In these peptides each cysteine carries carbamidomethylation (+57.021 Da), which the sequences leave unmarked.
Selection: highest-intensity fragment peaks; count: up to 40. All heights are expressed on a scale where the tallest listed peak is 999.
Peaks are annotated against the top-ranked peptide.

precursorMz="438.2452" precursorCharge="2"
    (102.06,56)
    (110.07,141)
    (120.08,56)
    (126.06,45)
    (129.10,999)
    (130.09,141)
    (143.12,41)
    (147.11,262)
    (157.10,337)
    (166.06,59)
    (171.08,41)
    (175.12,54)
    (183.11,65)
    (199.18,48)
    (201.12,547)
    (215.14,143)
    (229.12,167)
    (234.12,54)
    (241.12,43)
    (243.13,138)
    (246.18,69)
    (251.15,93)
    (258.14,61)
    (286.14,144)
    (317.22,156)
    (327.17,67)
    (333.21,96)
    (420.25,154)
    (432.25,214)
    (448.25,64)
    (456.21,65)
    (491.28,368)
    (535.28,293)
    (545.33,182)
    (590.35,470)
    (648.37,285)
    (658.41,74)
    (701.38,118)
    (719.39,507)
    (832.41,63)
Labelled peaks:
m/z 102.06: immonium E
m/z 129.10: a1
m/z 130.09: y1-NH3
m/z 147.11: y1
m/z 157.10: b1
m/z 201.12: EV-CO internal
m/z 229.12: EV internal
m/z 246.18: y2
m/z 258.14: a2
m/z 286.14: b2
m/z 333.21: y3
m/z 420.25: y4
m/z 491.28: y5
m/z 590.35: y6
m/z 701.38: y7-H2O
m/z 719.39: y7
Sequence: [+43.0058]-IEVASSVK
Confidence: probable
PTMs: carbamylation on the N-terminus
Calculated monoisotopic mass: 874.4760 Da
Error: -0.2 ppm
Share of listed intensity explained: 64%
Protein match: Sarcoplasmic/endoplasmic reticulum calcium ATPase 2 (Atp2a2, O55143)
Position in protein: 604-611
Taxon: Mus musculus
Precursor neutral mass: 874.476 Da
Residues whose order the peaks leave open: none

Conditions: Derived from Mus musculus. Recorded for this sample: strain: NIH3T3; material: cell lysate; extract: biotinylated 20(S)-hydroxycholesterol probe pulldown. Digestion was done with trypsin. Fragmentation method: HCD.